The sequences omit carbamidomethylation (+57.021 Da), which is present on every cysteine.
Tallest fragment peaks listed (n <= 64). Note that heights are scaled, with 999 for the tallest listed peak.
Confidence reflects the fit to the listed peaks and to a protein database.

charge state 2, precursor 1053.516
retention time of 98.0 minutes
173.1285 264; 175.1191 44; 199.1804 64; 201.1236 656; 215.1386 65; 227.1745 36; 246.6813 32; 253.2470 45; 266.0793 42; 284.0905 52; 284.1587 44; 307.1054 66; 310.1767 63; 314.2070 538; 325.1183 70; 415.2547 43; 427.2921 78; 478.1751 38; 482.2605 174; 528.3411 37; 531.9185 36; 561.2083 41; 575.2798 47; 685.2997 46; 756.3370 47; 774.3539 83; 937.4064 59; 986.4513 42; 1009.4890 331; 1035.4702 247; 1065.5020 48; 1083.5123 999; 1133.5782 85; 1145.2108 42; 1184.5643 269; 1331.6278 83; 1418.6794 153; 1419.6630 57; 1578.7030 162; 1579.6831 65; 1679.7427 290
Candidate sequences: {"TVIITCSFTPGSCSLTAYK": 0.99}
Modifications: only the fixed ones
Theoretical neutral mass: 2105.0173 Da
Share of listed intensity explained: 71%
Backbone bonds with an ion: 11 of 18
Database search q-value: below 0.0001
Stretches of unproven order: T1-V2, G11-L15, T16-A17, Y18-K19
Explained peaks:
1083.5123 y10
201.1236 b2
314.2070 b3
1679.7427 y15
1184.5643 y11
173.1285 a2
482.2605 y4
1578.7030 y14
1418.6794 y13
1331.6278 y12
427.2921 b4
215.1386 int IT
199.1804 int II-CO
310.1767 y2
1065.5020 y10-H2O
986.4513 y9
528.3411 b5
227.1745 int II

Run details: Source organism: Nematostella vectensis. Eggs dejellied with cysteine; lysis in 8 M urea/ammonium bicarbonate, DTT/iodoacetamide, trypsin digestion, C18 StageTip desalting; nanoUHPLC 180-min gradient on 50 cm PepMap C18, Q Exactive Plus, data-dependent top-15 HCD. Cleavage enzyme: trypsin. Tandem mass spectra were obtained by HCD.